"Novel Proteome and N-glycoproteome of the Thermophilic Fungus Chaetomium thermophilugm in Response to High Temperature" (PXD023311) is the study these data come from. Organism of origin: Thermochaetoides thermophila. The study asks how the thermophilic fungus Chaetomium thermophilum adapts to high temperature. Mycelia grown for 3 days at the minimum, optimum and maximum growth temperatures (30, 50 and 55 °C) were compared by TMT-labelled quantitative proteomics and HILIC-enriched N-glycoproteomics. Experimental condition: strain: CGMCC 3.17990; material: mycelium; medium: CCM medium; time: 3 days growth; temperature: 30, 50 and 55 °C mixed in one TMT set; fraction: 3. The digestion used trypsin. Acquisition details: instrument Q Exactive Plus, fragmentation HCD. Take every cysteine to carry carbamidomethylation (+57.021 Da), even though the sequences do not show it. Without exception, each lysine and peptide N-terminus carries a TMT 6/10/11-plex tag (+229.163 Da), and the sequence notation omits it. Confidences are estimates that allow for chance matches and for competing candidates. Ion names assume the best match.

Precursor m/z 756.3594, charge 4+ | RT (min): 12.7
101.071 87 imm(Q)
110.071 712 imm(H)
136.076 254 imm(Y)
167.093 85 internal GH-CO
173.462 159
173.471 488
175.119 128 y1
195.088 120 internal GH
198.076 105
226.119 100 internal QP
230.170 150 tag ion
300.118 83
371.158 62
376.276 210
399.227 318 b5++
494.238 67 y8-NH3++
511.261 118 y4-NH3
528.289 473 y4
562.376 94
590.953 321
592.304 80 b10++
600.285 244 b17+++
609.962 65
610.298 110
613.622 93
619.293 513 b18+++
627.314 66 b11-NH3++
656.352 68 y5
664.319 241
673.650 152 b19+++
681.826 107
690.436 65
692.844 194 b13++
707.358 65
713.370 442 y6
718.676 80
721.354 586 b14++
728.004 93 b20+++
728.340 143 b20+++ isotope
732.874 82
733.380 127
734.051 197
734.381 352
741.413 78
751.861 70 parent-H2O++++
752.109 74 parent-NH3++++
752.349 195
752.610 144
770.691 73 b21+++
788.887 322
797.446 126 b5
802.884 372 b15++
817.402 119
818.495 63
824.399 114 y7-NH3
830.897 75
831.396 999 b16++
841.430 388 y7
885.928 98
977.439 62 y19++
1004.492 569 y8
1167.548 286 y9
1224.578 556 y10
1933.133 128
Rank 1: QRPADGSQGGSGGGYGHGYYQGQPQQR
Probability correct: 99%
Mods: only the fixed ones
Backbone bonds with an ion: 15 of 26
Protein match: RHO1 GDP-GTP exchange protein 1-like protein (CTHT_0008080, G0RZY6)
Position in protein: 102-128
Taxon: Chaetomium thermophilum
Neutral mass: 3021.408 Da
Residues whose order the peaks leave open: Q1-D5, G6-Q8, S11-G13, P24-Q26